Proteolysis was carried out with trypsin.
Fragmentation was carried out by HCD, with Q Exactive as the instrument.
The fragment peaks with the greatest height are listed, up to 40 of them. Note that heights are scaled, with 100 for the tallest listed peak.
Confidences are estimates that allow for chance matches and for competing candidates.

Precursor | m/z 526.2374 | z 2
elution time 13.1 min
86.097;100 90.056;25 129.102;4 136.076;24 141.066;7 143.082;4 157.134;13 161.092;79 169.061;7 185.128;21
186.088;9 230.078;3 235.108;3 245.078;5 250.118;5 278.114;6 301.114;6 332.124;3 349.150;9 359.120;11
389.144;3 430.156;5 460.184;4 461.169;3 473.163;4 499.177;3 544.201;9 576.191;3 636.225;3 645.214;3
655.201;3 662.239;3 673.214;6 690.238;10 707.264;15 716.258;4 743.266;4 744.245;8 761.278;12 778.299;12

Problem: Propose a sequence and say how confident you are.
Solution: ANDENYALAA
Estimated probability: 99%

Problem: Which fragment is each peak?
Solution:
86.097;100[immonium L/I] 90.056;25[y1+] 129.102;4[n/a] 136.076;24[immonium Y] 141.066;7[n/a] 143.082;4[y2-H2O+] 157.134;13[internal AL-CO] 161.092;79[y2+] 169.061;7[b2-NH3+] 185.128;21[internal AL]
186.088;9[b2+] 230.078;3[internal ND] 235.108;3[internal YA] 245.078;5[internal DE] 250.118;5[internal NY-CO] 278.114;6[internal NY] 301.114;6[b3+] 332.124;3[n/a] 349.150;9[internal NYA] 359.120;11[internal NDE]
389.144;3[n/a] 430.156;5[b4+] 460.184;4[n/a] 461.169;3[n/a] 473.163;4[internal NDEN] 499.177;3[n/a] 544.201;9[b5+] 576.191;3[n/a] 636.225;3[n/a] 645.214;3[n/a]
655.201;3[n/a] 662.239;3[n/a] 673.214;6[n/a] 690.238;10[b6-NH3+] 707.264;15[b6+] 716.258;4[n/a] 743.266;4[n/a] 744.245;8[n/a] 761.278;12[b7-NH3+] 778.299;12[b7+]